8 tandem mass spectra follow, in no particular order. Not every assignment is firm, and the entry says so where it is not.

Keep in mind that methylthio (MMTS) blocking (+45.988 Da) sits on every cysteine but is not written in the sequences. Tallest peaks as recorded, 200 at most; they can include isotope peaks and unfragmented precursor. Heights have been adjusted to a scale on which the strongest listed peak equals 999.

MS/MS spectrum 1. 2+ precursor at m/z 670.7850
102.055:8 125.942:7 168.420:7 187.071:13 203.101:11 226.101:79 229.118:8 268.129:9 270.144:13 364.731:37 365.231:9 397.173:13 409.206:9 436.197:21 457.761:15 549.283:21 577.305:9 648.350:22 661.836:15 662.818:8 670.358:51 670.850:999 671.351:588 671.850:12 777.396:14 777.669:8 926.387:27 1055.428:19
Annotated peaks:
- a1, 102.06
- b2, 187.07
- internal VE, 229.12
- b3-H2O, 268.13
- b4-H2O, 397.17
- y3, 436.20
- y4, 549.28
- y5, 648.35
- y6, 777.40
- y7, 926.39
- y8, 1055.43
Ranking:
* EGVECEVINM[+15.9949]R, probability 0.99
Bond coverage: 7 of 10; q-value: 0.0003; From protein: Pyruvate dehydrogenase E1 component subunit beta, mitochondrial (PDHB, P11177); Protein positions: 259-269; Organism: Homo sapiens; Residues whose order the peaks leave open: E1-G2, N9-R11

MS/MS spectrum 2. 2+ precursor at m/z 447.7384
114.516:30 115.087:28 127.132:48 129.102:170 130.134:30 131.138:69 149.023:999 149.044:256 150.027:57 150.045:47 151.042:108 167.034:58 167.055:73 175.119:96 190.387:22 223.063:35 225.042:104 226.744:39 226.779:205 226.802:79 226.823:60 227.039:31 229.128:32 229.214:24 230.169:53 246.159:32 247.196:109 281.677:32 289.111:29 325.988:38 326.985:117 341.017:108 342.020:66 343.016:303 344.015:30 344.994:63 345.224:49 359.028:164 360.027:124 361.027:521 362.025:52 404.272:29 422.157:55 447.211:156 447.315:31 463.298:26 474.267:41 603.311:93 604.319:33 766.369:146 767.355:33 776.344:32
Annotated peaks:
- y1, 175.12
- y2-NH3, 229.13
- y2, 246.16
- y3, 345.22
- y4, 474.27
- y5, 603.31
- y5 M+1, 604.32
- y6, 766.37
Ranking:
* KYEEVAR, probability 0.90
Bond coverage: 6 of 6; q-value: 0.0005; Residues whose order the peaks leave open: none

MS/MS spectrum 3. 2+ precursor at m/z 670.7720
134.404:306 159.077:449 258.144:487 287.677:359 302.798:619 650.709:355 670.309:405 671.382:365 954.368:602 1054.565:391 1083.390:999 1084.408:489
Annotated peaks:
- b2, 159.08
- b3, 258.14
- y7, 954.37
- y8, 1083.39
Ranking:
* SAVENCQDSWR, probability 0.90
Bond coverage: 3 of 10; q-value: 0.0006; From protein: 6-phosphogluconate dehydrogenase, decarboxylating (PGD, P52209); Protein positions: 397-407; Organism: Homo sapiens; Residues whose order the peaks leave open: S1-A2, N5-R11

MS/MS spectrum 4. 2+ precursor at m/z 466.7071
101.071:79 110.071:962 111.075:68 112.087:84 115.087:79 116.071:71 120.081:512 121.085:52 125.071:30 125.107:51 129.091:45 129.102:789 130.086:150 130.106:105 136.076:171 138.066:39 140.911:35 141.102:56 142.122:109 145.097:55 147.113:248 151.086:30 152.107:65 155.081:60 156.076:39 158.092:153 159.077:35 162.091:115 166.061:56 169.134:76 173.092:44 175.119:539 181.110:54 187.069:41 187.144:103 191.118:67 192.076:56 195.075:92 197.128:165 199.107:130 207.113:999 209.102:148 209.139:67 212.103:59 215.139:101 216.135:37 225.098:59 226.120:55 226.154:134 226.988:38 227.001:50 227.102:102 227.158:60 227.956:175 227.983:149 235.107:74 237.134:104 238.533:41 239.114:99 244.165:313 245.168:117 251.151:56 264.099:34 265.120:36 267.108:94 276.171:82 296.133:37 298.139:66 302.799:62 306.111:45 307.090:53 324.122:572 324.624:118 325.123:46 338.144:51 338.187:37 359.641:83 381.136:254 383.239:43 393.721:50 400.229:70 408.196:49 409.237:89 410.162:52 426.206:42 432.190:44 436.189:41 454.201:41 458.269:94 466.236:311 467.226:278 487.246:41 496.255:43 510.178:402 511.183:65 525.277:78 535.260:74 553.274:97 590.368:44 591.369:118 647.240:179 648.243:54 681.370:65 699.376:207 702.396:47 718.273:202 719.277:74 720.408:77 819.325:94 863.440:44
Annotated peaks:
- H immonium, 110.07
- H immonium M+1, 111.08
- R-NH3 immonium, 112.09
- y1-NH3, 158.09
- y1, 175.12
- a2, 187.14
- b2-H2O, 197.13
- b2, 215.14
- y2-NH3, 307.09
- y2, 324.12
- y2 M+1, 325.12
- internal AHE, 338.14
- y6++, 359.64
- y3, 381.14
- y7++, 410.16
- y4, 510.18
- y4 M+1, 511.18
- y5, 647.24
- y5 M+1, 648.24
- y6, 718.27
- y6 M+1, 719.28
- y7, 819.33
Ranking:
* LTAHEGCR, probability 0.99
Bond coverage: 7 of 7; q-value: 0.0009; From protein: Lethal(2) giant larvae protein homolog 1 (LLGL1, Q15334); Protein positions: 849-856; Organism: Homo sapiens; Residues whose order the peaks leave open: none

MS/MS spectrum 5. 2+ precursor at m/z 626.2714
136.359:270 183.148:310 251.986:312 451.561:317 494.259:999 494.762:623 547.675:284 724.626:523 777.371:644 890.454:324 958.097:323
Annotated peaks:
- y10++, 494.26
- y10++ M+1, 494.76
- y8, 777.37
- y9, 890.45
Ranking:
* DCPLNAEAASSK, probability 0.90
Bond coverage: 3 of 11; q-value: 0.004; From protein: AP-1 complex subunit beta-1 (AP1B1, Q10567); Protein positions: 865-876; Organism: Homo sapiens; Residues whose order the peaks leave open: D1-C2, N5-K12

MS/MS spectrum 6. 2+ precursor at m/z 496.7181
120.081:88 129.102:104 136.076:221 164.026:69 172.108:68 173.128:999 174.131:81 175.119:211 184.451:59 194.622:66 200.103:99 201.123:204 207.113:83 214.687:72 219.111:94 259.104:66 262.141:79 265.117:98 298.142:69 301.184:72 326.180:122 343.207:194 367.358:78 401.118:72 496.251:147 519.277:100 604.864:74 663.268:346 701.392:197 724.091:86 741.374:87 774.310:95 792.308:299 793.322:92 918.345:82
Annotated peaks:
- a2, 173.13
- a2 M+1, 174.13
- y1, 175.12
- b2, 201.12
- y3-NH3, 326.18
- y3, 343.21
- y7, 663.27
- y8-H2O, 774.31
- y8, 792.31
Ranking:
* SLEGGGCPAR, probability 0.90
Bond coverage: 4 of 9; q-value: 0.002; From protein: FH1/FH2 domain-containing protein 1 (FHOD1, Q9Y613); Protein positions: 367-376; Organism: Homo sapiens; Residues whose order the peaks leave open: S1-L2, G4-C7, P8-A9

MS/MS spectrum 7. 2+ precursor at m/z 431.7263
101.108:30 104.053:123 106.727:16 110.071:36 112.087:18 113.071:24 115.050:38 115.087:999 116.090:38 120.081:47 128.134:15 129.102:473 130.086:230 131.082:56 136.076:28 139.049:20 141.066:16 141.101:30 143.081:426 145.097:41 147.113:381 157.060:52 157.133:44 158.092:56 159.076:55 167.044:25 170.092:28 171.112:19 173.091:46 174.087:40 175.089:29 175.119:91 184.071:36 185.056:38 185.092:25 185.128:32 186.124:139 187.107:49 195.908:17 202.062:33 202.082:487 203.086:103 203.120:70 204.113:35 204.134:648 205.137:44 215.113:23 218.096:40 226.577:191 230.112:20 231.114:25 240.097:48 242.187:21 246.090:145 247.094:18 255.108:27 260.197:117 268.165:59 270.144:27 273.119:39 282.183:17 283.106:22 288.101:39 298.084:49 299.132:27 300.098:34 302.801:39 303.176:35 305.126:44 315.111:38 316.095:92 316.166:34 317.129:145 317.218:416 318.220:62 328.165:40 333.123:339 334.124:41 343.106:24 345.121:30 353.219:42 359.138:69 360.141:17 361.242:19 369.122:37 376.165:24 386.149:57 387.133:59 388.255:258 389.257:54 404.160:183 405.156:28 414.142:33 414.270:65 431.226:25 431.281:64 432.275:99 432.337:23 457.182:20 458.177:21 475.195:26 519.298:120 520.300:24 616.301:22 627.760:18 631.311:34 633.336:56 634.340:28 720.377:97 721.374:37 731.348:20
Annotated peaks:
- K immonium, 101.11
- M immonium, 104.05
- a2, 115.09
- a2 M+1, 116.09
- y1-H2O, 129.10
- y1-NH3, 130.09
- internal AS-CO, 131.08
- internal AS-H2O, 141.07
- b2, 143.08
- y1, 147.11
- internal AL-CO, 157.13
- internal AS, 159.08
- internal LG, 171.11
- internal SN-CO, 174.09
- internal MA-CO, 175.09
- internal SN-H2O, 184.07
- internal AL, 185.13
- y2-H2O, 186.12
- y2-NH3, 187.11
- internal SN, 202.08
- internal MA, 203.09
- y2, 204.13
- y2 M+1, 205.14
- internal NM-CO, 218.10
- b3, 230.11
- internal NM, 246.09
- internal NM M+1, 247.09
- internal ASN-H2O, 255.11
- internal ASN, 273.12
- internal SNM-H2O, 315.11
- internal MAL, 316.17
- internal NMA, 317.13
- y3, 317.22
- y3 M+1, 318.22
- internal SNM, 333.12
- internal SNM M+1, 334.12
- y4, 388.26
- y4 M+1, 389.26
- internal ASNM, 404.16
- b5-H2O, 457.18
- b5-NH3, 458.18
- b5, 475.20
- y5, 519.30
- y5 M+1, 520.30
- y6-NH3, 616.30
- y6, 633.34
- y6 M+1, 634.34
- y7, 720.38
- y7 M+1, 721.37
Ranking:
* AASNMALGK, probability 0.99
Bond coverage: 7 of 8; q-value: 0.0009; From protein: Serine/threonine-protein phosphatase 5 (PPP5C, P53041); Protein positions: 103-111; Organism: Homo sapiens; Residues whose order the peaks leave open: none

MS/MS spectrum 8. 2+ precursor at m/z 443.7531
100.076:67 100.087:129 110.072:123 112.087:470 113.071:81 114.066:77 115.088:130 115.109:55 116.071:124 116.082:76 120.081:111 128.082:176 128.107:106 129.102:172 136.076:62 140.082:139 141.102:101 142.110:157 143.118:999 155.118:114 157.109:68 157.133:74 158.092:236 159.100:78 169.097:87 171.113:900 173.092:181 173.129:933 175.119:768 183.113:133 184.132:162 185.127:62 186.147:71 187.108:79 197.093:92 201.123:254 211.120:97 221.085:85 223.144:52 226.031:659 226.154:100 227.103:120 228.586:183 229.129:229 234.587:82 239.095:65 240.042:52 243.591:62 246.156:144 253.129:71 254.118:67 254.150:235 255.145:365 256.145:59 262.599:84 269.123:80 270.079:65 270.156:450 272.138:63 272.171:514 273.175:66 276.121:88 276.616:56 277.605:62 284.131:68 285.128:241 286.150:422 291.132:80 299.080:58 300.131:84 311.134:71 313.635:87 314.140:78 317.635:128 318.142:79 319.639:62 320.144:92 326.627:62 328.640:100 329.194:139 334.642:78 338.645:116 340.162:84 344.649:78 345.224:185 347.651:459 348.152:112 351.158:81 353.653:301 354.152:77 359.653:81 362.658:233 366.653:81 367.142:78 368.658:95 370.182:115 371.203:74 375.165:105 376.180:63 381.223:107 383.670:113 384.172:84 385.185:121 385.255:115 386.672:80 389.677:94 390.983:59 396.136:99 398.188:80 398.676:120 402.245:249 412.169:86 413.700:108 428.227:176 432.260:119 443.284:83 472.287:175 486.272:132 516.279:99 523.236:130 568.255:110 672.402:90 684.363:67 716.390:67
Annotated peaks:
- H immonium, 110.07
- R-NH3 immonium, 112.09
- a2, 143.12
- y1-H2O, 157.11
- y1-NH3, 158.09
- b2, 171.11
- y1, 175.12
- y2-NH3, 255.15
- y2, 272.17
- y2 M+1, 273.18
- y3, 385.26
- y6, 716.39
Ranking:
* VAHHGLPR, probability 0.45

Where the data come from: Sample source (organism): Homo sapiens. Protease: trypsin. Tandem mass spectra were obtained on Q Exactive HF-X.